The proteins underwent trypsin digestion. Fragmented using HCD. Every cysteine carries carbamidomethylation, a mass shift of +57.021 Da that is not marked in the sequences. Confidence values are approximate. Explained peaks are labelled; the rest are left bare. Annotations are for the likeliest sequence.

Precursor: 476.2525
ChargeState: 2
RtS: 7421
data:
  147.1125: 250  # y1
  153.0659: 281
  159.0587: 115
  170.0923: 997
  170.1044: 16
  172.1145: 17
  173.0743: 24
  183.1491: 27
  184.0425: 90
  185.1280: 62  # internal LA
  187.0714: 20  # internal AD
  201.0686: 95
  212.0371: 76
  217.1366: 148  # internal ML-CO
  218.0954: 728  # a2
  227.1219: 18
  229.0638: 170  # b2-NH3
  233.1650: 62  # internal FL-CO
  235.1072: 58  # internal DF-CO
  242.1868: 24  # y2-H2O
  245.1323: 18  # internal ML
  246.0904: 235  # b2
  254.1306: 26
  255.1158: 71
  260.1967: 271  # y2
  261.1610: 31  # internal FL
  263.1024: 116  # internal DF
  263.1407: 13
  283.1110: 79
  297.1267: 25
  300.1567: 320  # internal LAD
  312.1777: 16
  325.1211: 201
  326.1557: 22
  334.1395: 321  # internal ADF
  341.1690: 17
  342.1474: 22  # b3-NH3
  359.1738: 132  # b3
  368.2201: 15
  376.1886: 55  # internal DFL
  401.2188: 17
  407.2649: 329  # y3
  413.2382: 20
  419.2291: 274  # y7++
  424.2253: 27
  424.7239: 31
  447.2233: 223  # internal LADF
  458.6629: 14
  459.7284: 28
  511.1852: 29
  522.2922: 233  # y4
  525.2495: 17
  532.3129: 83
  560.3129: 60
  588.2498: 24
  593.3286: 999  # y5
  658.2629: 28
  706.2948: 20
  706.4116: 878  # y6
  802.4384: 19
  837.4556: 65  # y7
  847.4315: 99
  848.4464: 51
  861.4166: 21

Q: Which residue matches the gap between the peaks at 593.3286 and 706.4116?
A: Peak-to-peak difference 113.0830; matches leucine or isoleucine (L/I), residue mass 113.0841.

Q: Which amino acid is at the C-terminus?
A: K, lysine.

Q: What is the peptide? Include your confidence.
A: NMLADFLK
Confidence: 99%

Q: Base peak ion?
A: m/z 593.3286 represents y5, namely the last 5 residues (ADFLK), charge 1+.